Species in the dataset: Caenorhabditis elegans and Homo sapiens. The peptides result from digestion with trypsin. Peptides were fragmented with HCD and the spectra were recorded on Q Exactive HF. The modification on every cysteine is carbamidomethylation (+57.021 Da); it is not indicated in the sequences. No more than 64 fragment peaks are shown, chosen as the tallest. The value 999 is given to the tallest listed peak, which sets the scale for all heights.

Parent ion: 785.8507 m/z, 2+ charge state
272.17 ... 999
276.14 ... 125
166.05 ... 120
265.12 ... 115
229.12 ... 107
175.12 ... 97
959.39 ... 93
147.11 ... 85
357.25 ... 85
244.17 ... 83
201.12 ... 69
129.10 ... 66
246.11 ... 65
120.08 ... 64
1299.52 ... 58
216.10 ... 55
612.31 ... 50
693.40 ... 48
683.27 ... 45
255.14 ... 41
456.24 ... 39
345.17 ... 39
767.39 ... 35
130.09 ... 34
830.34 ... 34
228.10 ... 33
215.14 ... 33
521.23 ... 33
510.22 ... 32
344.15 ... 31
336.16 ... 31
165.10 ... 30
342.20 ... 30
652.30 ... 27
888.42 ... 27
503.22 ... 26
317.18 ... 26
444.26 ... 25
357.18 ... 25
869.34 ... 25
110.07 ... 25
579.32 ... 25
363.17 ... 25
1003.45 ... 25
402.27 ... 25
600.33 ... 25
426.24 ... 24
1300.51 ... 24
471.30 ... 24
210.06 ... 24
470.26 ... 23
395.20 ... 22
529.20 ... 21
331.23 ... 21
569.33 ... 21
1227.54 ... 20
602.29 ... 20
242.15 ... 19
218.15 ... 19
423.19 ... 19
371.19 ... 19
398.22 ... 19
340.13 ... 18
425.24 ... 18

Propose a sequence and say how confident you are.
TNQSHDFEPGADPR
Confidence: confident, 99%
Close rivals: none

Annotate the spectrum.
- 110.07: immonium H
- 120.08: immonium F
- 175.12: y1
- 216.10: b2
- 255.14: y2-NH3
- 272.17: y2
- 340.13: int SHD
- 529.20: int HDFE
- 612.31: y6
- 683.27: b6
- 830.34: b7
- 888.42: y8
- 959.39: b8
- 1003.45: y9
- 1227.54: y11
- 1299.52: b12

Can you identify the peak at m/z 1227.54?
m/z 1227.54 is due to y11, that is, the last 11 residues (SHDFEPGADPR), charge 1+.